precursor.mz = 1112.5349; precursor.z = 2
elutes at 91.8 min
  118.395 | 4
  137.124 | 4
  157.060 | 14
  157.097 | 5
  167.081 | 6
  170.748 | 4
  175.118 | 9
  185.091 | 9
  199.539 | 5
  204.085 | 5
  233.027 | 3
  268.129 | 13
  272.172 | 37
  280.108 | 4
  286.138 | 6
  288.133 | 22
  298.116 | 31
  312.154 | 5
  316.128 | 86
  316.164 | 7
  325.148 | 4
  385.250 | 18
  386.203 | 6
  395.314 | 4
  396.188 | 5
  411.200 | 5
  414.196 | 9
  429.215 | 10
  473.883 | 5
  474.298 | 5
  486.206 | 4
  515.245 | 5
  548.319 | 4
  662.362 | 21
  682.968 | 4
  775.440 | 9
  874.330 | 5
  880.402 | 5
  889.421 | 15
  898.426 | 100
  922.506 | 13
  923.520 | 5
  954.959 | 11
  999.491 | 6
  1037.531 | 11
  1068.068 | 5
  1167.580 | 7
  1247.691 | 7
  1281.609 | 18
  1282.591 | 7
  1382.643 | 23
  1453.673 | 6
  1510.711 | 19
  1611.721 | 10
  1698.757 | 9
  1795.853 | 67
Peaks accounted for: y1 +R 175.12, y2 +P 272.17, y3 +I 385.25, y4 +Y 548.32, y5 +N 662.36, y6 +I 775.44, y7 +F 922.51, y8 +D 1037.53, y10 +DE 1281.61, y11 +T 1382.64, y12 +A 1453.67, y13 +G 1510.71, y16 +PST 1795.85, y16^2 898.43, y17^2 +I 954.96, b2 +EW 316.13, b3 +I 429.22, y16-18^2 889.42, b2-18 298.12, b3-18 411.20, a2 288.13, internal PS-28 157.10, internal PS-18 167.08, internal PS 185.09, internal PST-18 268.13, internal PST 286.14, internal PSTGA 414.20, internal PSTGAT 515.25
Leading candidate: EWIPSTGATDEDFINYIPR
Assignment confidence: confident, 99%
PTMs: none; Elemental formula: C101H146N24O33; Mass error: +3.1 ppm; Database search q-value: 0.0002; Protein: Hcy-binding domain-containing protein (AXG93_4875s1120, A0A176WP99); Residues: 292-310; Organism: Marchantia polymorpha; Neutral mass: 2223.055 Da

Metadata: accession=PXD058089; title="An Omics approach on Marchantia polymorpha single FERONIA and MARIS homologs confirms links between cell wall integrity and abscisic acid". Organism of origin: Marchantia polymorpha. Recorded for this sample: run type: fraction series; material: thallus with rhizoids; pooled conditions: Tak-1, Tak-2, Mpfer-1, Mpmri-1; extract: strong cation exchange fractionation; fraction: SCX fraction 6. Proteins were proteolysed with trypsin. The mass spectrometer used was Q Exactive Plus, with HCD as the fragmentation method.